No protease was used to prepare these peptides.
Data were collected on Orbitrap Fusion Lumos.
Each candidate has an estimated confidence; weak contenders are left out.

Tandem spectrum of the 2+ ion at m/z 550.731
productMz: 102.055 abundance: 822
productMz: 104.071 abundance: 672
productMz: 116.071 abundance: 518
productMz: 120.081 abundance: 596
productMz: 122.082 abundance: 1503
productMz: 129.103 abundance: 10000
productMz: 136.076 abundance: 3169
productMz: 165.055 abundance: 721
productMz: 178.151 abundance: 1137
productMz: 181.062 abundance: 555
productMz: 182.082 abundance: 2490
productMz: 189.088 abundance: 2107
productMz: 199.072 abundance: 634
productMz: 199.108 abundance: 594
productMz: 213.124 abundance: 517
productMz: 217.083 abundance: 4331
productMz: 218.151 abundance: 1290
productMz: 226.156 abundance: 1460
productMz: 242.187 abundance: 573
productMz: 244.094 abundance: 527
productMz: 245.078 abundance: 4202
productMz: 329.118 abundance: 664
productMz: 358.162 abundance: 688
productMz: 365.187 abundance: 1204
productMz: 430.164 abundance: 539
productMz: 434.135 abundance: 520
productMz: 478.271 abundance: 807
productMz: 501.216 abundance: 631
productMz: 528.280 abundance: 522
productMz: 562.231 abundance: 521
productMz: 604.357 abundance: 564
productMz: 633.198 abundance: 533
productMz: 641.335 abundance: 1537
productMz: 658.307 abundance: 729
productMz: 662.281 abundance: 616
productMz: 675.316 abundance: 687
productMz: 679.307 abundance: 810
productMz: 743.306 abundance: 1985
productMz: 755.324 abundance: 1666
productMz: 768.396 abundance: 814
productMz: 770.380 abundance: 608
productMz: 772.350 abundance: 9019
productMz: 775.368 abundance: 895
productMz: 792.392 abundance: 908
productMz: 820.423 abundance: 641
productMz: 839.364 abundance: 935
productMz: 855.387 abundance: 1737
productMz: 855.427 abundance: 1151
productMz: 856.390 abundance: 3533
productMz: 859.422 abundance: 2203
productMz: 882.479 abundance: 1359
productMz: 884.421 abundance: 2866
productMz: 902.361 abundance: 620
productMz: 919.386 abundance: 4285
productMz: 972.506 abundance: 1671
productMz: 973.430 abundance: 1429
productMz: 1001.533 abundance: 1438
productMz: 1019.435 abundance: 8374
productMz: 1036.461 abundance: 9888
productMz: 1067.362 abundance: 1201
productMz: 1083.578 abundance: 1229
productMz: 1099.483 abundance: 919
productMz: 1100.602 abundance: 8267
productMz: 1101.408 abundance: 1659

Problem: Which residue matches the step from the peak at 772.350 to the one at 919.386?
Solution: They sit 147.036 apart, and that matches methionine (M) with oxidation (residue mass 147.035).

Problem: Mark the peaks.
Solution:
182.082  y1
329.118  y2
743.306  y6
856.390  y7
245.078  b2
358.162  b3
658.307  b6
772.350  b7
919.386  b8
679.307  y6-CH4SO
792.392  y7-CH4SO
839.364  y7-NH3
755.324  b7-NH3
855.387  b8-CH4SO
902.361  b8-NH3
217.083  a2
434.135  GDNM[+15.9949] internal
102.055  imm. E
136.076  imm. Y

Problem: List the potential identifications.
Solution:
1. DELKGDNM[+15.9949]Y - very high

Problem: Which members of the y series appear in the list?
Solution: y1, y2, y6 and y7.

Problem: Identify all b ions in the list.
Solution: b2, b3, b6, b7 and b8.

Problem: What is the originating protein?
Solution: Ubiquitin carboxyl-terminal hydrolase 20 (USP20, Q9Y2K6), residues 550 to 558; it is shared, with other genes numbering 1.

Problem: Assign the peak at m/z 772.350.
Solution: Peak m/z 772.350 -> b7: the first 7 residues (DELKGDN), charge 1+.